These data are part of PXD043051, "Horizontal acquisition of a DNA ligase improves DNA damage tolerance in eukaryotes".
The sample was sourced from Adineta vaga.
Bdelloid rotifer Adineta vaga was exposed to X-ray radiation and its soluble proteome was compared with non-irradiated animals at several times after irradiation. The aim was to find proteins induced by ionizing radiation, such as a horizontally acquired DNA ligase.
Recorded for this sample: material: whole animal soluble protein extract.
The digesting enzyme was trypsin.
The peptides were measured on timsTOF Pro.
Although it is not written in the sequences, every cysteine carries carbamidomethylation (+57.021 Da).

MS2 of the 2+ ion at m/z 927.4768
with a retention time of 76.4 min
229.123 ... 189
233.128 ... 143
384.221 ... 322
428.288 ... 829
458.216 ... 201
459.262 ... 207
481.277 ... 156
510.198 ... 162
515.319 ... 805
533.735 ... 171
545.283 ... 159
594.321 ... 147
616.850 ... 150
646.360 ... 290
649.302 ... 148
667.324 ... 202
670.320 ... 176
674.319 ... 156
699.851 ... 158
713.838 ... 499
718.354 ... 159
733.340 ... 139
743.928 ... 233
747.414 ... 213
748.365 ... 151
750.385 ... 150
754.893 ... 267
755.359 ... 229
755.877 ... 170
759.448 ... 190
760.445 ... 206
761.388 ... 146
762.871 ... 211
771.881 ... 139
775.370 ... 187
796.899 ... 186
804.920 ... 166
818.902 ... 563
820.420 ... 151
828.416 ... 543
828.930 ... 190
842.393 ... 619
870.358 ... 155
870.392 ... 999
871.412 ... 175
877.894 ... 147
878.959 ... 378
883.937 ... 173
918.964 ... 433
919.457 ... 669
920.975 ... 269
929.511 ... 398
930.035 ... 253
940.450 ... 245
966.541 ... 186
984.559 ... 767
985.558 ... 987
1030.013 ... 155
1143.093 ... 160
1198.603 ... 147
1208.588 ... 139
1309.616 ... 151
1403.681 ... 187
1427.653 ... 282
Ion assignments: y4 428.29, y5 515.32, y6 646.36, y7 759.45, y9 984.56, y13^2 754.89, y14^2 828.42, y15^2 878.96, b4 459.26, b6 733.34, b7 870.39, b10 1208.59, b11^2 670.32, b12^2 713.84, b14^2 818.90, y9-18 966.54, precursor-17^2 918.96
Possible identities:
  PTFLCNHPQLMSPLAK - confident, 99%
Mods: only the fixed ones
Elemental formula: C83H132N22O22S2
Precursor mass error: +3.4 ppm
Intensity explained: 41%
Bonds covered: 11 of 15
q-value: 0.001
Precursor neutral mass: 1852.939 Da
Peptide ends: one end was not made by the enzyme